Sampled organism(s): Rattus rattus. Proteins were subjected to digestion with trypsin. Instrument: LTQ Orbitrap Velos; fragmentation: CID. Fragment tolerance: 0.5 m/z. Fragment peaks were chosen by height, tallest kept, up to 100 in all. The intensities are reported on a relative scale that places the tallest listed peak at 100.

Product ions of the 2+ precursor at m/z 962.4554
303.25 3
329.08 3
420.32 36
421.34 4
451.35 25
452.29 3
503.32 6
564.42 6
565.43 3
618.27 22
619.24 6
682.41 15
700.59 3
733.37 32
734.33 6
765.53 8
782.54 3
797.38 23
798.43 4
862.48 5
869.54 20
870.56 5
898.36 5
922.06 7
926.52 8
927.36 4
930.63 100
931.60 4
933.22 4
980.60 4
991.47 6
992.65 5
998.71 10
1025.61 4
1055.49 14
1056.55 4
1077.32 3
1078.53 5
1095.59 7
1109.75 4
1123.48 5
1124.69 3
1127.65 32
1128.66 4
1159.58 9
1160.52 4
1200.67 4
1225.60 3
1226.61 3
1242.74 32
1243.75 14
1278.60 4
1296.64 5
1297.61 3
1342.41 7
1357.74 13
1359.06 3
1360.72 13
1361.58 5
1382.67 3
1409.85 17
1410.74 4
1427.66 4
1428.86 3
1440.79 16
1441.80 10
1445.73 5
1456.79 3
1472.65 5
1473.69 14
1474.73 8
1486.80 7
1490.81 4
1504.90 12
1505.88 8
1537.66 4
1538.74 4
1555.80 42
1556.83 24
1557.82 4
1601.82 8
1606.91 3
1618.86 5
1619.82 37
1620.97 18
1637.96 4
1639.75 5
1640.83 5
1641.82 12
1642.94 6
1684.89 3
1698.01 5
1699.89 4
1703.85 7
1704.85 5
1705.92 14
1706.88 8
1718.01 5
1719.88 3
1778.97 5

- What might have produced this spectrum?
  [iTRAQ8plex]-DM[Oxidation]DDEESW[Dioxidation]IK[iTRAQ8plex] 90%

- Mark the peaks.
  * 420.32 = b1
* 421.34 = b1 isotope
* 451.35 = y1
* 452.29 = y1 isotope
* 682.41 = b3
* 765.53 = y3-NH3
* 782.54 = y3
* 797.38 = b4
* 798.43 = b4 isotope
* 869.54 = y4
* 870.56 = y4 isotope
* 926.52 = b5
* 927.36 = b5 isotope
* 980.60 = y5-H2O
* 998.71 = y5
* 1055.49 = b6
* 1056.55 = b6 isotope
* 1109.75 = y6-H2O
* 1127.65 = y6
* 1128.66 = y6 isotope
* 1225.60 = y7-NH3
* 1242.74 = y7
* 1243.75 = y7 isotope
* 1357.74 = y8
* 1360.72 = b8
* 1361.58 = b8 isotope
* 1445.73 = a9
* 1473.69 = b9
* 1474.73 = b9 isotope
* 1486.80 = y9-H2O
* 1504.90 = y9
* 1505.88 = y9 isotope

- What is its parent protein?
  Spectrin alpha chain, non-erythrocytic 1 (Sptan1, P16086, Rattus norvegicus), residues 1772 to 1781 (shared; other genes: 3).